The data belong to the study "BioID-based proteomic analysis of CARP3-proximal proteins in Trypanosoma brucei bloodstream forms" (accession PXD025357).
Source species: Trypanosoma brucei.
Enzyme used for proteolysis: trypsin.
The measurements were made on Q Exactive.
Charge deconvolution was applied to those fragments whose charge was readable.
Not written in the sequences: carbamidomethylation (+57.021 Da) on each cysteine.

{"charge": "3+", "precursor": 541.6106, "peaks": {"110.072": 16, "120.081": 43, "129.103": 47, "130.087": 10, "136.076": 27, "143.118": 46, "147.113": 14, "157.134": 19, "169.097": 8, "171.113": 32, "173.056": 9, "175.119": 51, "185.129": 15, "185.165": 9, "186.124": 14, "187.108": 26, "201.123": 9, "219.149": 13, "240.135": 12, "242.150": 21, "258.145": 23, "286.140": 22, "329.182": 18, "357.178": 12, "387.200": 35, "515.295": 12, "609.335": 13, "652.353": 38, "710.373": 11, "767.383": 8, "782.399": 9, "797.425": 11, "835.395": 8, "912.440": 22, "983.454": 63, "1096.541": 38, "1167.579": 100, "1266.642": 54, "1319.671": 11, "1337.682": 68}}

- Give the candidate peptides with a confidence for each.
  N[Deamidated]GIAVALSEDHKPDR (confidence 90%)

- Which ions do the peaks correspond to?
  175.119 -> y1 +R, 387.200 -> y3 +PD, 515.295 -> y4 +K, 652.353 -> y5 +H, 767.383 -> y6 +D, 983.454 -> y8 +SE, 1096.541 -> y9 +L, 1167.579 -> y10 +A, 1266.642 -> y11 +V, 1337.682 -> y12 +A, 173.056 -> b2 +N[Deamidated]G, 286.140 -> b3 +I, 357.178 -> b4 +A, 1319.671 -> y12-H2O, 710.373 -> b8-NH3, 258.145 -> a3, 329.182 -> a4, 143.118 -> int GI-CO, 157.134 -> int IA-CO, 171.113 -> int GI, 185.129 -> int IA, 201.123 -> int LS, 242.150 -> int GIA, 110.072 -> immonium H